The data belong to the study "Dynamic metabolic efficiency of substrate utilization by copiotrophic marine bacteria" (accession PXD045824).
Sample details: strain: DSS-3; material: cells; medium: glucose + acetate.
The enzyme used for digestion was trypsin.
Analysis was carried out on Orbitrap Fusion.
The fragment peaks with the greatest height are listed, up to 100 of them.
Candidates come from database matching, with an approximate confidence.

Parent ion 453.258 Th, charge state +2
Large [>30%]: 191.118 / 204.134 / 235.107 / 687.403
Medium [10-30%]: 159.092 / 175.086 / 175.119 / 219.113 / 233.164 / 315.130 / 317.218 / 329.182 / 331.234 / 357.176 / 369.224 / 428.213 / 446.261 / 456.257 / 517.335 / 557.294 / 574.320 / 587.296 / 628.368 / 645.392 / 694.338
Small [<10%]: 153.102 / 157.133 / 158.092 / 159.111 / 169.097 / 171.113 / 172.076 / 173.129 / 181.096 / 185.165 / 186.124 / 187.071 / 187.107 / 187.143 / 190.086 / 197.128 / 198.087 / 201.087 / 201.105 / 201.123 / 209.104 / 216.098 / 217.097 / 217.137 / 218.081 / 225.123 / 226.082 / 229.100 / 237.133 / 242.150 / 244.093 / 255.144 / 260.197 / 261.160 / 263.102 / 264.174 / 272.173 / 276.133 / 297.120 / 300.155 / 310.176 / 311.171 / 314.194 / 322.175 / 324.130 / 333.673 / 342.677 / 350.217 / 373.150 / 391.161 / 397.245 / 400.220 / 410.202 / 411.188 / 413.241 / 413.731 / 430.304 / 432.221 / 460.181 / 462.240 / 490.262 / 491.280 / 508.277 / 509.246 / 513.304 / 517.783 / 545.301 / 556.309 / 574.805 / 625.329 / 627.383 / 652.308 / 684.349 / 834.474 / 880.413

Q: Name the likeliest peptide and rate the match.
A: AFLQDALK (prob. 99%)

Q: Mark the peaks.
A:
260.197 y2
331.234 y3
446.261 y4
574.320 y5
687.403 y6
834.474 y7
219.113 b2
556.309 y5-H2O
557.294 y5-NH3
201.105 b2-H2O
191.118 a2
300.155 internal DAL
315.130 internal QDA
357.176 internal LQD
428.213 internal LQDA
Another precursor seems to contribute: DFQSIIGK [z=2] - y2 204.134, b2 263.102, y3 317.218, b3 391.161, y4 430.304, y5 517.335, y6 645.392